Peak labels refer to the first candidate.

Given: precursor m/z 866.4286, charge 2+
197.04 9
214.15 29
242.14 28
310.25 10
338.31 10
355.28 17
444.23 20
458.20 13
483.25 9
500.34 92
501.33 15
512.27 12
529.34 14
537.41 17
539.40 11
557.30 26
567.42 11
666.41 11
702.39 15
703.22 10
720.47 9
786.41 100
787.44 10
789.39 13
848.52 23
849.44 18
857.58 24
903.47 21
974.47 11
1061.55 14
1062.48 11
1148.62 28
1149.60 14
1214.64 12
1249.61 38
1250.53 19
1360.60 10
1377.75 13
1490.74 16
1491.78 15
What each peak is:
500.34,y5
1249.61,y13
214.15,a2
1148.62,y12
242.14,b2
857.58,precursor-H2O^2
903.47,y9
1250.53,y13 iso1
355.28,b3
1490.74,y15
702.39,y7
501.33,y5 iso1
1491.78,y15 iso1
1061.55,y11
1149.60,y12 iso1
789.39,y8
1377.75,y14
1214.64,b12-H2O
567.42,b5-NH3
974.47,y10
1062.48,y11 iso1
338.31,b3-NH3
1360.60,y14-NH3
483.25,b4 or y5-NH3
Suggested sequence: QILQTSSANSSDPNAAK
Probability correct: 99%
Not ruled out: none in contention
PTMs: none
Monoisotopic mass: 1730.8435 Da
Mass error: -0.5 ppm
Matched intensity: 61%
Cleavages seen: 10 of 16
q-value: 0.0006
Observed mass: 1730.843 Da

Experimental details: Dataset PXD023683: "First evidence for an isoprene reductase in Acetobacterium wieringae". Pooled cell aggregates bead-beaten, 30 kDa filter washed, FASP with DTT/iodoacetamide and trypsin; nanoLC C18 30 min gradient, Orbitrap Fusion Lumos positive ESI data-dependent acquisition, label-free. Enzyme used for proteolysis: trypsin. Acquired on Orbitrap Fusion Lumos with HCD. Fragment m/z values are accurate only to about 0.5.